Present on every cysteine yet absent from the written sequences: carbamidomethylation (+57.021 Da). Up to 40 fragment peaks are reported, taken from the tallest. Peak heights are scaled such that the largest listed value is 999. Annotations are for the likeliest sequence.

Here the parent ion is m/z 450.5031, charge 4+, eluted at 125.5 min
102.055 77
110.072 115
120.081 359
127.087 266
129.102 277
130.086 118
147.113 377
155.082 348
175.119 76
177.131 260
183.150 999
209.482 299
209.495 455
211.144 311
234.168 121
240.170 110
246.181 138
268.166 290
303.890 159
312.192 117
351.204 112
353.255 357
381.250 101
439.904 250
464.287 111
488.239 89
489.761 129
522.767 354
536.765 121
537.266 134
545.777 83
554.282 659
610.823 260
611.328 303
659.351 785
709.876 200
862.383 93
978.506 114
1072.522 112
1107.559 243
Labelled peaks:
* 183.150 = int PI-CO
* 659.351 = y10^2
* 554.282 = y8^2
* 147.113 = y1
* 120.081 = F immonium
* 353.255 = a4
* 155.082 = int GP
* 211.144 = int PI
* 611.328 = y9^2 13C
* 268.166 = b3
* 129.102 = y1-H2O
* 127.087 = int GP-CO
* 610.823 = y9^2
* 439.904 = y10^3
* 1107.559 = y8
* 709.876 = y11^2
* 246.181 = y2
* 489.761 = y7^2
* 130.086 = y1-NH3
* 312.192 = int PIT
* 110.072 = H immonium
* 464.287 = b5-H2O
* 240.170 = a3
* 381.250 = b4
* 102.055 = E immonium
Putative peptide: IGPITPLEFYREHVK, secure
Modified residues: none; Formula: C85H131N21O22; Bond coverage: 8 of 14; Observed mass: 1797.983 Da; Order not fixed by the main ion series: I1-P3, F9-H13

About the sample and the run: Sample from Homo sapiens. Experimental condition: material: stimulated saliva; extract: LysC and trypsin digest; method: nano-LC C18 reversed phase, Q Exactive HF, top12 DDA HCD. Digestion of the proteins employed trypsin. The fragmentation method was HCD.